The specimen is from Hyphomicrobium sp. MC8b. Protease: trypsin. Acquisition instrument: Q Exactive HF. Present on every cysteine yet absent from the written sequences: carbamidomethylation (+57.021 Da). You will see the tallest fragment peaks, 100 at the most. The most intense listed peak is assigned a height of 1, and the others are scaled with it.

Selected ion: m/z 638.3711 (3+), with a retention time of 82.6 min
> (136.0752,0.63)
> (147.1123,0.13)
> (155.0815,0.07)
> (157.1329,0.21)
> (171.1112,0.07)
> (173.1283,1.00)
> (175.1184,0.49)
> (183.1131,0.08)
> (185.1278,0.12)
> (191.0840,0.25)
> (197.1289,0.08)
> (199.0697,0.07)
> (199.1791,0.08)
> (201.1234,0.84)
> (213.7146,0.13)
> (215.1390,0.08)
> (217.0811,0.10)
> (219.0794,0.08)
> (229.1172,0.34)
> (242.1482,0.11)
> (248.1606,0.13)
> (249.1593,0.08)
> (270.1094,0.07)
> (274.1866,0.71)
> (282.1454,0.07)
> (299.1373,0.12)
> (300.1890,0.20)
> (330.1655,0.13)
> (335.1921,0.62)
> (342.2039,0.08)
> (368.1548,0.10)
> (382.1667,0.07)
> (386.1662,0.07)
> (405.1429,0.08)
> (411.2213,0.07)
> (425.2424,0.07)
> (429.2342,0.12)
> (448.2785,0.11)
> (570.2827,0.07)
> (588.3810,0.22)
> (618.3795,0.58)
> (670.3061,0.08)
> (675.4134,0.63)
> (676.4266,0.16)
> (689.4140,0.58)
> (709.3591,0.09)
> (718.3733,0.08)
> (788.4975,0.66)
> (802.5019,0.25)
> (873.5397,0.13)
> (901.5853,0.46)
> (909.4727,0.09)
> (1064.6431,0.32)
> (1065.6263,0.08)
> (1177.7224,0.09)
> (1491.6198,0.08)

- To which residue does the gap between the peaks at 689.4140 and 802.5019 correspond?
  Difference 113.0879, in line with leucine or isoleucine (L/I) (residue mass 113.0841).

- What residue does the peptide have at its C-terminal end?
  Lysine (K).

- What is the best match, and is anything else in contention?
  1) TVVELPSGGSLALAGLISTK 0.99

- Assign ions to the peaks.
  y1 (147.1123); y2 (248.1606); y3 (335.1921); y4 (448.2785); y6 (618.3795); y7 (689.4140); y8 (802.5019); y9 (873.5397); b2 (201.1234); b3 (300.1890); b4 (429.2342); b2-H2O (183.1131); b4-H2O (411.2213); b10-H2O (909.4727); a2 (173.1283); LAG internal (242.1482); PSGG internal (299.1373); VEL internal (342.2039); PSGGS internal (386.1662)

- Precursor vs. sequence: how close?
  Expected m/z 638.3700; deviation +1.8 ppm.

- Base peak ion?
  Ion: a2. m/z: 173.1283. Corresponds to the first 2 residues (TV), charge 1+, minus CO.

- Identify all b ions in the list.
  b2, b3 and b4.

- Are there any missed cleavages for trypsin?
  Count: 0.